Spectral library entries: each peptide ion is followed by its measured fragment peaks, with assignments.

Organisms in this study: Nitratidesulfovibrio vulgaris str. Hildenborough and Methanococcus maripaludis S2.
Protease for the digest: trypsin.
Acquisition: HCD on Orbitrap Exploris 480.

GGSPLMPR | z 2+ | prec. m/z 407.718
101.07 3.0
102.06 3.3
104.05 7.8 = Imm-M
110.07 4.2
112.09 3.2 = Imm-R-NH3
113.07 2.7
115.05 2.6 = b2
115.09 11.4
116.07 3.7
120.08 5.6
129.10 16.5
130.09 4.0
133.10 1.9
136.08 5.4
139.09 3.4
143.08 3.3
143.12 2.7
147.11 6.9
155.08 1.9
156.08 3.0
157.06 3.1
157.10 3.9
157.13 3.7
158.09 12.2 = y1-NH3
159.09 1.9
160.08 4.9
167.08 3.4
174.09 3.8 = a3
175.12 100.0 = y1
181.13 2.1
183.15 21.2
184.07 2.1 = b3-H2O
185.17 3.4
199.18 2.0
202.08 6.3 = b3
205.10 9.5
211.15 11.9
215.09 2.5
223.16 1.8
233.10 16.2
241.13 3.2
247.64 2.0
251.15 2.1
255.15 5.2 = y2-NH3
258.16 2.8
259.14 26.0
269.12 2.0
272.17 18.3 = y2
276.17 3.0
280.17 7.9
306.17 2.9
307.18 50.3 = y5 2+
312.17 3.5
321.17 6.5
322.20 2.0
328.14 17.4
334.68 1.9
335.17 7.4
341.69 14.4 = y6-H2O 2+
344.17 14.7
345.17 2.6
350.70 2.6 = y6 2+
351.66 1.9
363.18 13.5
365.19 2.2
369.23 2.9
370.20 4.0 = y7-H2O 2+
372.17 11.9
376.69 8.7
377.18 4.6
385.69 58.4
389.20 18.5
390.18 28.5
399.69 43.1
399.75 2.1
403.21 41.5 = y3
474.26 1.9
482.27 7.2
482.77 12.6
494.27 1.9
509.25 2.9
516.30 41.2 = y4
522.26 2.5
526.28 4.7
529.32 1.8
559.35 1.9
569.34 2.8
589.33 1.9
590.33 2.7
611.34 1.9
613.35 45.8 = y5
669.33 2.3
684.37 4.0
687.32 6.3
699.41 1.8
700.40 4.5
716.39 1.8
736.38 1.8
752.40 2.6
753.40 6.5
Conf.: 99%